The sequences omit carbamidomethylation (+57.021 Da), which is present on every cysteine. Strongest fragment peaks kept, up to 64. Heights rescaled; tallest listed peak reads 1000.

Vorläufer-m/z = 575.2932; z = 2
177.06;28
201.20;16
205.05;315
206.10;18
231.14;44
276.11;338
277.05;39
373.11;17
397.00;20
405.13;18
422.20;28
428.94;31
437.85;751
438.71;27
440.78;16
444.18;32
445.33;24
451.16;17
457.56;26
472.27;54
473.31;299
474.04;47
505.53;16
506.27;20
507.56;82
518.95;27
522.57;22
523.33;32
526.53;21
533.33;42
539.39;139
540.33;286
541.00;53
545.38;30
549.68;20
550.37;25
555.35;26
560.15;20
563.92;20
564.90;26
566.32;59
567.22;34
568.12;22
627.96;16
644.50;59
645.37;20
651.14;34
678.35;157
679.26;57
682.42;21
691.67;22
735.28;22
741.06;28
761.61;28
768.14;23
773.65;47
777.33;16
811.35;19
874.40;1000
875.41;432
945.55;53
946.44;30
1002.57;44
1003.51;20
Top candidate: FGAPVTATEEK, very high, 99%
Mods: none
Precursor mass error: +0.4 ppm
Intensity explained: 68%
Backbone bonds with an ion: 5 of 10
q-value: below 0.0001
Ion assignments:
m/z 177.06: a2
m/z 205.05: b2
m/z 276.11: y2 or b3
m/z 437.85: y8++
m/z 472.27: b5
m/z 473.31: y9++
m/z 506.27: y4
m/z 555.35: b6-H2O
m/z 566.32: p-H2O++
m/z 678.35: y6
m/z 679.26: y6 13C
m/z 874.40: y8
m/z 875.41: y8 13C
m/z 945.55: y9
m/z 946.44: y9 13C
m/z 1002.57: y10

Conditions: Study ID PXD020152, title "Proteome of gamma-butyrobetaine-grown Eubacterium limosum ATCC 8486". The sample analysed here came from Eubacterium limosum. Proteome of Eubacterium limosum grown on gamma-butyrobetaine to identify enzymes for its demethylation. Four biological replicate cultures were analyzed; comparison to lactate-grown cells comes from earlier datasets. Sample details: strain: ATCC 8486; genome: CP019962.1; material: cells; treatment: gamma-butyrobetaine as growth substrate; dose: 50 mM; medium: defined anaerobic low salt medium. Proteolytic enzyme: trypsin. Mass spectrometer used: Orbitrap Fusion. Low-resolution MS/MS; allow 0.5 m/z on fragment masses.